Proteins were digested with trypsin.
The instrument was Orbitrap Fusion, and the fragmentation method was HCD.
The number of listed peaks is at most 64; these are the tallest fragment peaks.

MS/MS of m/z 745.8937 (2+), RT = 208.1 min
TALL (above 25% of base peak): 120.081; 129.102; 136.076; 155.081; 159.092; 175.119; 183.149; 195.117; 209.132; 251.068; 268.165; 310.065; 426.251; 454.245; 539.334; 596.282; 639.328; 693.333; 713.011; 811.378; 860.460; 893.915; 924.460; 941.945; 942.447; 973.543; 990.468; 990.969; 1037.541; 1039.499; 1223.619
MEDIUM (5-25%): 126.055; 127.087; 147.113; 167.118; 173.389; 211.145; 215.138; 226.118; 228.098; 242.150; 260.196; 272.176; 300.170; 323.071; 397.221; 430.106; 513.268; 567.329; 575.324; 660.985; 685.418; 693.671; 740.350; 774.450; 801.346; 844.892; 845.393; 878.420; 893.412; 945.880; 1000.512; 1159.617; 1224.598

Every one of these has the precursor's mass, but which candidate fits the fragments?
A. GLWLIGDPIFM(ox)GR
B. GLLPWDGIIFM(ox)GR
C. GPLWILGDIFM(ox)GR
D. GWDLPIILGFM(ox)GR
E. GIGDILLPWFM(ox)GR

GPLWILGDIFM(ox)GR, choice C. How many b and y ions match? 2 for A, 4 for B, 10 for C, 1 for D and 1 for E.

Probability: 99%
Fragment matches: 120.08 -> Imm-F, 127.09 -> a2, 155.08 -> b2, 159.09 -> Imm-W, 175.12 -> y1, 268.17 -> b3, 397.22 -> int. PLW, 426.25 -> a4, 454.25 -> b4, 539.33 -> a5, 567.33 -> b5, 639.33 -> y5, 811.38 -> y7, 860.46 -> y8-CH4SO, 924.46 -> y8, 973.54 -> y9-CH4SO, 1037.54 -> y9, 1159.62 -> y10-CH4SO, 1223.62 -> y10